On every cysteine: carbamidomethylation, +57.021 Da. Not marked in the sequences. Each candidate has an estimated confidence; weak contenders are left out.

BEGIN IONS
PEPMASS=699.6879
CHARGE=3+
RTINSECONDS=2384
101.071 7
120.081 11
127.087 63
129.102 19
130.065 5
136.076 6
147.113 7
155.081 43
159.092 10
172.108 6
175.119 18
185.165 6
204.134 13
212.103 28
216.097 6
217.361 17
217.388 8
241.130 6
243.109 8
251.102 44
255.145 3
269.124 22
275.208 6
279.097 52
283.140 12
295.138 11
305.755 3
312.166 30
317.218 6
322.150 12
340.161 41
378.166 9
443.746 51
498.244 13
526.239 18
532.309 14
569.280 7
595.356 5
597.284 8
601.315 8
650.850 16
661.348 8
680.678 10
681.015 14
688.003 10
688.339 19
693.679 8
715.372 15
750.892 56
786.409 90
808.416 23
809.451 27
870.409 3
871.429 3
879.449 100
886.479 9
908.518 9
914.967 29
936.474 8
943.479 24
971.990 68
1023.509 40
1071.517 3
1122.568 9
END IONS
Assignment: GPGGAWAAEVISN(deam)ARENIQR (almost certain)
Modifications: deamidation on N13
Elemental formula: C89H141N29O30
Theoretical neutral mass: 2096.0399 Da
Precursor mass error: +0.9 ppm
Bonds covered: 12 of 19
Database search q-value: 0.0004
Observed mass: 2096.042 Da
Peak labels: imm Q (101.071), a2 (127.087), b2 (155.081), imm W (159.092), y1 (175.119), b3 (212.103), a4 (241.130), b4 (269.124), internal-PGGA (283.140), a5 (312.166), b5-H2O (322.150), b5 (340.161), y7++ (443.746), a6 (498.244), b6 (526.239), y10++ (601.315), y11++ (650.850), y19+++ (680.678), y19+++ isotope (681.015), p-H2O+++ (693.679), y12++ (715.372), y13++ (750.892), y14++ (786.409), y15++ (879.449), y7 (886.479), y16++ (914.967), y17++ (943.479), y18++ (971.990), y9-NH3 (1071.517)

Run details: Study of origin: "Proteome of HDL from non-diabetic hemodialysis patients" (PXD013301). The sample is from Homo sapiens. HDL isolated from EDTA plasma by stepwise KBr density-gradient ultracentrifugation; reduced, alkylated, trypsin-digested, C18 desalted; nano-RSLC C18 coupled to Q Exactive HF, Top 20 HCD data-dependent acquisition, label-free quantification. The proteins had been digested by trypsin.